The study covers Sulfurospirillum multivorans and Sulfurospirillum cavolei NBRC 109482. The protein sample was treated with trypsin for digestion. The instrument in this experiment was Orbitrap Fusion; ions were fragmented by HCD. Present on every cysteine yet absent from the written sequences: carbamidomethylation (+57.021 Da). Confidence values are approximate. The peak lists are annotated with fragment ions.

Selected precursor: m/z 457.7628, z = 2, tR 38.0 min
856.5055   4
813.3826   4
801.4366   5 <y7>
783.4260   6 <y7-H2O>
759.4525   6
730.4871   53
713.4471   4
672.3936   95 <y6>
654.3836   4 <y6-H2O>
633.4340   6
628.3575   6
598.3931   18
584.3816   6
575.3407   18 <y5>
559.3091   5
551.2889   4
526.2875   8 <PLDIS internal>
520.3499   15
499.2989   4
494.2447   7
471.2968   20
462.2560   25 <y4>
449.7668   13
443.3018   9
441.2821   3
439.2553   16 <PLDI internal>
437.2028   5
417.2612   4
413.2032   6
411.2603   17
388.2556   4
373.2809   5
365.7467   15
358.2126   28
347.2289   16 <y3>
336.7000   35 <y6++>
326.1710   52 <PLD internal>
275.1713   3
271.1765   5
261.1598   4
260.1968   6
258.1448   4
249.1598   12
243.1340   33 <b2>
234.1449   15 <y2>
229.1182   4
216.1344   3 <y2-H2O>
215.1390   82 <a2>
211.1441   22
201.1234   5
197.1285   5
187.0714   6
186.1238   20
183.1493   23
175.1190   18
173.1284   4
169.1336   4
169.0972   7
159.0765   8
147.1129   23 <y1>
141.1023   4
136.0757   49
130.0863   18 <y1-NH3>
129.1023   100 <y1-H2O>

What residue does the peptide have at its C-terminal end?
It is lysine (K).

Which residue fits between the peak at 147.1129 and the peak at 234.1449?
Taking the difference yields 87.0320, in agreement with serine (S), residue mass 87.0320.

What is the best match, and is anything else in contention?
{"IEPLDISK": "99%"}
Probably mixed in: GKPIFILK, charge 2, m/z 458.30; its peaks: 186.1238 (b2) | 260.1968 (y2) | 373.2809 (y3) | 520.3499 (y4) | 633.4340 (y5) | 730.4871 (y6)